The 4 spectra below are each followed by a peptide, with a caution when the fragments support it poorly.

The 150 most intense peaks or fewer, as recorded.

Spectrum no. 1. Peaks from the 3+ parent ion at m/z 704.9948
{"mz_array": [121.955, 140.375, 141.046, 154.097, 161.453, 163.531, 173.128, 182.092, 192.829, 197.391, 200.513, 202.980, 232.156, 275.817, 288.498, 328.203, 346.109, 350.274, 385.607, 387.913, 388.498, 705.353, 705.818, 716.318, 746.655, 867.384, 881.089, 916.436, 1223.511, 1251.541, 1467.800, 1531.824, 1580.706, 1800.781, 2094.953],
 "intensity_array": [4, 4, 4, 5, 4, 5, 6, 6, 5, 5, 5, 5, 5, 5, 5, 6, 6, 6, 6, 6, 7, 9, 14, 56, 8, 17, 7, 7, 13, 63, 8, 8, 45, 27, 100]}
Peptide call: QALGYSLEPSESLGDDNPAK with a sodium ion in place of a proton (+21.982 Da) (unlocalised) (0.40) or none of these (0.60)
Peak assignments: 716.318 y7, 916.436 y9, 1251.541 y12, 1580.706 y15, 1800.781 y17, 182.092 b2-H2O

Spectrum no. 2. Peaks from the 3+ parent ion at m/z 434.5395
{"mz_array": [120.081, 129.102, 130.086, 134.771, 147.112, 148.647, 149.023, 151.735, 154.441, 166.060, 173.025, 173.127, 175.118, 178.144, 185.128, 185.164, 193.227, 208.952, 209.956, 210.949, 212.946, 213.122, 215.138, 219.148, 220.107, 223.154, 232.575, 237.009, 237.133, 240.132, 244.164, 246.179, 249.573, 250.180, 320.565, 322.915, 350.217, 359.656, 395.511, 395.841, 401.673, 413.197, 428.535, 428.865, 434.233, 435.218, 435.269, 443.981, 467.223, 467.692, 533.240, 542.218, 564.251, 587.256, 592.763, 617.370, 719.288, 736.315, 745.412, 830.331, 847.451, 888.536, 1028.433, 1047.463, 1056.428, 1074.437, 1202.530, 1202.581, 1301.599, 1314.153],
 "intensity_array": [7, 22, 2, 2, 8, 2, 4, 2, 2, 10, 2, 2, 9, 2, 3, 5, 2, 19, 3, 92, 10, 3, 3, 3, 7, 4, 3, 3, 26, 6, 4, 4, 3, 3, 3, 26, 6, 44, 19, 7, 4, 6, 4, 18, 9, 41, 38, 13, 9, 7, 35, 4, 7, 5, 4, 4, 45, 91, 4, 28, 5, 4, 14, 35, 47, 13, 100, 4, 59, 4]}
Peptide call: VHISEPEPEVK + a calcium ion in place of two protons (+37.947 Da) (site open) (0.90)
Species: Arabidopsis thaliana
Peak assignments: 147.112 y1, 246.179 y2, 736.315 y6, 533.240 y9++, 1202.530 y10, 237.133 b2, 350.217 b3, 830.331 b7, 1056.428 b9, 129.102 y1-H2O, 130.086 y1-NH3, 719.288 y6-NH3, 359.656 y6-H2O++, 467.692 y8-H2O++, 1047.463 y9-H2O, 592.763 y10-H2O++, 1028.433 a9, 428.535 precursor-H2O+++, 428.865 precursor-NH3+++, 1301.599 precursor, 467.223 int HISE

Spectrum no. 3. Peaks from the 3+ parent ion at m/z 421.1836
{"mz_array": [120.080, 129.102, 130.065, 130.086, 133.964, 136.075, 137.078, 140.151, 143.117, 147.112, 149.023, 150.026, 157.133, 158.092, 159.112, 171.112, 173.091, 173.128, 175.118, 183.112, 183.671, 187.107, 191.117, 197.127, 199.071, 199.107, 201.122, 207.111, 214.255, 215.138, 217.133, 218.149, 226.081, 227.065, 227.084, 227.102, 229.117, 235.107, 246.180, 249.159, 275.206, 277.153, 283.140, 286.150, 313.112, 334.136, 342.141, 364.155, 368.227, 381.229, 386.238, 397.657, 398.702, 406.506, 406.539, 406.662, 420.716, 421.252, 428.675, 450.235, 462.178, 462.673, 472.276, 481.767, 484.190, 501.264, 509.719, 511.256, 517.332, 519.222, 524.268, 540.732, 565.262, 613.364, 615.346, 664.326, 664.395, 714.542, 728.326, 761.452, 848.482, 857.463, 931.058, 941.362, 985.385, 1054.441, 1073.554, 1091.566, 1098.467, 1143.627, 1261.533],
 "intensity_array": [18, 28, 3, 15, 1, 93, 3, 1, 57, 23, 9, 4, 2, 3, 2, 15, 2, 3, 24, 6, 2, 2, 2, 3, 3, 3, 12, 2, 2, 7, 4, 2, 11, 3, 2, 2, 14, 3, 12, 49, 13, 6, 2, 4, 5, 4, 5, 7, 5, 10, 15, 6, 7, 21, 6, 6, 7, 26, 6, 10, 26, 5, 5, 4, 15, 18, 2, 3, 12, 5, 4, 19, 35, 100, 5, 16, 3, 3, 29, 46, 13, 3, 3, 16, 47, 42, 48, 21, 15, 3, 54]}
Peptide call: none found

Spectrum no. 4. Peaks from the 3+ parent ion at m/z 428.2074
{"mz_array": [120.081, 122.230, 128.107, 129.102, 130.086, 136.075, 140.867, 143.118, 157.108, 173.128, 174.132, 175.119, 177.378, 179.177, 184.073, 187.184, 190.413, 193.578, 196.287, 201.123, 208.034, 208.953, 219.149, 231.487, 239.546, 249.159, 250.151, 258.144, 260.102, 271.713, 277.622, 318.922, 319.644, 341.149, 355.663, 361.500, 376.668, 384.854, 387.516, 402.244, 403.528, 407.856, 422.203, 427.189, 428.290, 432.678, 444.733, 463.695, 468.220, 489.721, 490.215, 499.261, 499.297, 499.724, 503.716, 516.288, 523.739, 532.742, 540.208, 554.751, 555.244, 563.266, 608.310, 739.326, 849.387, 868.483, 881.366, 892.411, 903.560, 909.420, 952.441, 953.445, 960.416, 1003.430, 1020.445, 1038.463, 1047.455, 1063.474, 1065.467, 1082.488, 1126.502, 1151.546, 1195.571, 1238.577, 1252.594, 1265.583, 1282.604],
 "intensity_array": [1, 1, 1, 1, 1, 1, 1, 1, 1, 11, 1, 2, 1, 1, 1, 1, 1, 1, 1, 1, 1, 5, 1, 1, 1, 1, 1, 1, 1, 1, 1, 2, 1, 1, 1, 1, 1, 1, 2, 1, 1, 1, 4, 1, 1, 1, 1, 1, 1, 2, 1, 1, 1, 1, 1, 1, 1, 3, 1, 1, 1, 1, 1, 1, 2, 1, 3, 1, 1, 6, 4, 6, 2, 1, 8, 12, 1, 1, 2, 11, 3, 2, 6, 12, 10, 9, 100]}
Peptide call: SLEGLQTNVQR plus a calcium ion in place of two protons (+37.947 Da), site not determined (0.90)
Peak assignments: 175.119 y1, 402.244 y3, 516.288 y4, 1082.488 y9, 361.500 y9+++, 1195.571 y10, 201.123 b2, 881.366 b8, 157.108 y1-H2O, 499.261 y4-NH3, 1065.467 y9-NH3, 532.742 y9-H2O++, 173.128 a2, 422.203 precursor-H2O+++, 1282.604 precursor, 174.132 a2 isotope

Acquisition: Sample origin: Arabidopsis thaliana. Enzyme: trypsin. Note that the instrument was Q Exactive. Fragments with a clear isotope pattern were recalculated as singly charged ions.